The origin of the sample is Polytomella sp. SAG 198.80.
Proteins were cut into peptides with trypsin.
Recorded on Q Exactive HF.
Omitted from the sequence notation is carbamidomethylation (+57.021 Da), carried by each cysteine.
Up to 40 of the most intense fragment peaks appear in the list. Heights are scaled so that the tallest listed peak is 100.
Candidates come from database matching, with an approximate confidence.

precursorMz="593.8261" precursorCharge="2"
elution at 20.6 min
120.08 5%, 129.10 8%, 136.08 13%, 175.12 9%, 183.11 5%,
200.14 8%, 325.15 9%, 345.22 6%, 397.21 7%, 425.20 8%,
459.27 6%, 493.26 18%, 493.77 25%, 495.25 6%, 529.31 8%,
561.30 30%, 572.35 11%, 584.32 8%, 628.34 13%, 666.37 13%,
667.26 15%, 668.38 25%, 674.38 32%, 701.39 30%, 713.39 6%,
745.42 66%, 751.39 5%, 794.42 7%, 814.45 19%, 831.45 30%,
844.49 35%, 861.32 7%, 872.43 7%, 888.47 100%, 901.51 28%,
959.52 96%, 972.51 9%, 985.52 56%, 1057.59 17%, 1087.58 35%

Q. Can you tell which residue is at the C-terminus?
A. Arginine (R)

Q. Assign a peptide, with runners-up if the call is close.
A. QVDVAISEAVR
Estimated confidence: 99%
Close rivals: nothing close

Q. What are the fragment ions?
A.
m/z 175.12: y(1)
m/z 345.22: y(3)
m/z 561.30: y(5)
m/z 674.38: y(6)
m/z 745.42: y(7)
m/z 844.49: y(8)
m/z 959.52: y(9)
m/z 713.39: b(7)
m/z 325.15: b(3)-H2O
m/z 425.20: b(4)-NH3
m/z 200.14: a(2)

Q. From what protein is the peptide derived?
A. pyruvate decarboxylase (PPAR00522_LOCUS7740, A0A7S0YE52, Polytomella parva), residues 150 to 160.